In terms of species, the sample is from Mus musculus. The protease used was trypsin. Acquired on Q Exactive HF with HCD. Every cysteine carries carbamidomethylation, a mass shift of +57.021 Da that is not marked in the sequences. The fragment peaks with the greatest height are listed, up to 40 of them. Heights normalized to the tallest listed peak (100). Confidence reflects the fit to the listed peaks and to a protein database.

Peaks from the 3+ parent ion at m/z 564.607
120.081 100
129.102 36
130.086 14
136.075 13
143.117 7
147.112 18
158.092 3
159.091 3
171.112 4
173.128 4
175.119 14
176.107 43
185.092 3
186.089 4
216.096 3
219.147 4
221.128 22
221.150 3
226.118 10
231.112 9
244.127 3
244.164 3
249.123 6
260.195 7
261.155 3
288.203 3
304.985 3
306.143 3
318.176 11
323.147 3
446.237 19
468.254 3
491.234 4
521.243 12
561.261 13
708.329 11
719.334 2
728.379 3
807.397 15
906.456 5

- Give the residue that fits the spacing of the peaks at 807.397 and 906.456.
  The gap is 99.059, which matches valine (V), residue mass 99.068.

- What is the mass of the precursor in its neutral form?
  1690.799 Da. Working: subtract the proton mass 1.00728 from the m/z, then multiply by 3.

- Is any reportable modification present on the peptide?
  Yes, as follows: deamidation on N11.

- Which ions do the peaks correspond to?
  120.08 immonium F, 129.10 y1-H2O, 130.09 y1-NH3, 147.11 y1, 216.10 int(TN), 221.13 a2, 231.11 b2-H2O, 244.13 y2-NH3, 249.12 b2, 261.16 y2, 318.18 y3, 323.15 int(ANH), 446.24 y5, 561.26 y6, 708.33 y7, 807.40 y8, 906.46 y9

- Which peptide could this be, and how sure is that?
  FTTNANHVVFN[Deamidated]GAGNK
Confidence: 99%

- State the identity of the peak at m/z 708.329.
  The ion y7 accounts for m/z 708.329: the last 7 residues (FNGAGNK), charge 1+.

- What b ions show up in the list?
  b2.

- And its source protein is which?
  WD repeat and HMG-box DNA-binding protein 1 (Wdhd1, P59328), residues 93 to 108.